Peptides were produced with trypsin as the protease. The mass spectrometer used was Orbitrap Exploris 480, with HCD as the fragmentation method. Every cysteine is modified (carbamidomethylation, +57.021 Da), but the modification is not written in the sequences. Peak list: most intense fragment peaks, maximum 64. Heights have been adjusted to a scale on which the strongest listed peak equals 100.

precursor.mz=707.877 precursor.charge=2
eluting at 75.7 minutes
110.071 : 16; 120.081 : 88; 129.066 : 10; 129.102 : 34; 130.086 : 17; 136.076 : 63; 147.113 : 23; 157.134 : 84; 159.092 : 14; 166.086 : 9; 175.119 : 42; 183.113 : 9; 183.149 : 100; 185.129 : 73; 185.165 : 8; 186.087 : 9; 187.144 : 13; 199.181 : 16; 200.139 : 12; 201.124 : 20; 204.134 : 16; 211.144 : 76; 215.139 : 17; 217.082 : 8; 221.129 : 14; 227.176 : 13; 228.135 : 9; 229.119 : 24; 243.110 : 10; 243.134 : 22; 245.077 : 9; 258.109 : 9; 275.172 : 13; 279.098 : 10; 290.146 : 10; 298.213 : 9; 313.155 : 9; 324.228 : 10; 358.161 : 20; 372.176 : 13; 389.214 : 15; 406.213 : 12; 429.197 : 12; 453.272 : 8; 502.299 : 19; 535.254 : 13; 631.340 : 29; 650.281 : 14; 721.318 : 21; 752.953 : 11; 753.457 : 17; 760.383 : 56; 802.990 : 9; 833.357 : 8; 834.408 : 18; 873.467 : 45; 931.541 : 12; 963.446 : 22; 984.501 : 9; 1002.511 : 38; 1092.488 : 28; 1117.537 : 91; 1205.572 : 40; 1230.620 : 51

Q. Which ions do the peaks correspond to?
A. y1 175.119, y2 290.146, y3 389.214, y4 502.299, y5 631.340, y6 760.383, y7 873.467, y8 1002.511, y9 1117.537, y10 1230.620, b2 185.129, b3 298.213, y8-H2O 984.501, a2 157.134, int(LDE) 358.161, int(ELE) 372.176

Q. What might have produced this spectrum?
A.
#1 ALLDELEEIVDR (prob. 0.99)

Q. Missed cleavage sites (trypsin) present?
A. No missed sites.

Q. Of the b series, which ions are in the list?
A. b2 and b3.

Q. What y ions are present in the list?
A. y1, y2, y3, y4, y5, y6, y7, y8, y9 and y10.